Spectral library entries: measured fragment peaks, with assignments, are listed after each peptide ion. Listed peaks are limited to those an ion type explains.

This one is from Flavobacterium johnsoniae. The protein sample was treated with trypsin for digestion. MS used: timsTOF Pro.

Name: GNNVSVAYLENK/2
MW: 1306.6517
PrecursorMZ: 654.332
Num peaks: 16
269.087 14 b3-NH3
286.112 14 b3
385.183 19 b4
390.197 9 y3
472.218 9 b5
503.279 18 y4
571.280 4 b6
624.310 4 b7-H2O
642.315 3 b7
666.347 16 y5
737.383 44 y6
836.453 24 y7
906.469 6 y8-NH3
923.482 100 y8
1022.553 6 y9
1136.596 5 y10
ID confidence: confident, 99%